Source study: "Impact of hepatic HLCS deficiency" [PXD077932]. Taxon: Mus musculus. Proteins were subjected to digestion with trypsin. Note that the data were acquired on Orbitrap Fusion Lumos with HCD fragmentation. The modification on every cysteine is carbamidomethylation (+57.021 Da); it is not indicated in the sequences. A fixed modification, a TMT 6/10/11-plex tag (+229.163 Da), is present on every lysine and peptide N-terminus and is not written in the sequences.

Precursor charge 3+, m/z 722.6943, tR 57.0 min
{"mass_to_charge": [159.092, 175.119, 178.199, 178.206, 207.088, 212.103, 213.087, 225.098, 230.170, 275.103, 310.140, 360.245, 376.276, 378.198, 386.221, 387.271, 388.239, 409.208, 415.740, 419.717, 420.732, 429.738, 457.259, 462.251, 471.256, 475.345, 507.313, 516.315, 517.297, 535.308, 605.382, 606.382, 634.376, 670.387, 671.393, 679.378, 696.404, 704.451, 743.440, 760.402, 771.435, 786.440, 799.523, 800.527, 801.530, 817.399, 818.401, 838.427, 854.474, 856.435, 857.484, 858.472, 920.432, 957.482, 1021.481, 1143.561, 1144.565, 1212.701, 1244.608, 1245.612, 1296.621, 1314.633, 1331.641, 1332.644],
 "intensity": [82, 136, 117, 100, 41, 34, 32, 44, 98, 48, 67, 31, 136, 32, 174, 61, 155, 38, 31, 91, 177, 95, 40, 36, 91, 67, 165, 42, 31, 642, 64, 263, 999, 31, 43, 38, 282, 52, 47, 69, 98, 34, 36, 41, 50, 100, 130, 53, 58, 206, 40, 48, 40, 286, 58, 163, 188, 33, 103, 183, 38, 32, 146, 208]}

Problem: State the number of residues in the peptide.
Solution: The peptide has 16 residues.

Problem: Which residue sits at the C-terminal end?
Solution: R (arginine).

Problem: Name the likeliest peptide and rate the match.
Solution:
* GTFVHSTWTCPM[Oxidation]EVLR (confidence 99%)

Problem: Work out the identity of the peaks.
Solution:
175.12 y(1)
387.27 y(3)
516.32 y(4)
760.40 y(6)
920.43 y(7)
1021.48 y(8)
388.24 b(2)
535.31 b(3)
634.38 b(4)
771.44 b(5)
386.22 b(5)^2
858.47 b(6)
429.74 b(6)^2
696.40 y(6)-CH4SO
856.44 y(7)-CH4SO
957.48 y(8)-CH4SO
1143.56 y(9)-CH4SO
1244.61 y(10)-CH4SO
1331.64 y(11)-CH4SO
517.30 b(3)-H2O
420.73 b(6)-H2O^2
471.26 b(7)-H2O^2
360.25 a(2)
507.31 a(3)
606.38 a(4)
743.44 a(5)
207.09 int. HS-H2O
225.10 int. HS
159.09 imm W
230.17 cleaved tag
1144.57 y(9)-CH4SO iso1
1332.64 y(11)-CH4SO iso1

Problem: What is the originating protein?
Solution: Guanine deaminase (Gda, Q9R111), residues 15 to 30; number of other genes with the same peptide: 1.

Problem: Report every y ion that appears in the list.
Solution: y1, y3, y4, y6, y7 and y8.